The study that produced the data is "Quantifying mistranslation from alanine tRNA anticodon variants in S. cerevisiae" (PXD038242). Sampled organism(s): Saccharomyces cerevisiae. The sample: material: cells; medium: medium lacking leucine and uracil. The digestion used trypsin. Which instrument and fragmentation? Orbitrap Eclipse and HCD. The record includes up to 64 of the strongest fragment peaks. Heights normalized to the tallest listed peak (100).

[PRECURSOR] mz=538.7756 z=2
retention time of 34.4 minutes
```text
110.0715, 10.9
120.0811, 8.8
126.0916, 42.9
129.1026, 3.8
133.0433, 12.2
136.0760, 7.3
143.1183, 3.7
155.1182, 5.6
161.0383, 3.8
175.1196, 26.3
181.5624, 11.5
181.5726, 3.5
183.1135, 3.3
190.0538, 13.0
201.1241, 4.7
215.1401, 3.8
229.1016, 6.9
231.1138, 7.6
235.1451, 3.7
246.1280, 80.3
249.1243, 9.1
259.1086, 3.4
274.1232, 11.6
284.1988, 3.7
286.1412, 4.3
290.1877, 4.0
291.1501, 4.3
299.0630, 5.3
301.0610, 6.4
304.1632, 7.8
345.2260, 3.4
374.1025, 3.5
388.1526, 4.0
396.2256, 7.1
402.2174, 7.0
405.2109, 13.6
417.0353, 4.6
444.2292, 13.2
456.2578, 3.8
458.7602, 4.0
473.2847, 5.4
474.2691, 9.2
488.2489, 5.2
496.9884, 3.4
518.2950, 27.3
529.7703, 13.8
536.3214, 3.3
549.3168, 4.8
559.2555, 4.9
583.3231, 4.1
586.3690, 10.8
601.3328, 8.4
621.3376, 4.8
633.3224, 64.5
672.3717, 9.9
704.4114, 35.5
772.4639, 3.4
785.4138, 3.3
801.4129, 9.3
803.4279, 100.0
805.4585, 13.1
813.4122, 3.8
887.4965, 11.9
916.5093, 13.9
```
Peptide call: C(+57.02)LK(+42.01)DLTER
Conf.: confident
Calculated monoisotopic mass: 1075.5332 Da | Mass error: +3.2 ppm | Matched intensity: 61% | Bonds covered: 7 of 7 | Protein: Ribosome assembly protein 1 (RIA1, P53893) | Protein positions: 731-738 | Taxon: Saccharomyces cerevisiae | Neutral mass: 1075.537 Da
Labelled peaks:
y6 803.4279
a2 246.1280
y5 633.3224
imm(K(ac)-NH3) 126.0916
y4 518.2950
y1 175.1196
y7 916.5093
prec-H2O 2+ 529.7703
y3 405.2109
b3 444.2292
a1 133.0433
b2 274.1232
y2 304.1632
y6 2+ 402.2174
b4 559.2555
int. K(+42.01)D 286.1412
y7 2+ 458.7602
int. LT 215.1401
imm(K(ac)) 143.1183
int. LK(+42.01) 284.1988
y6-H2O 785.4138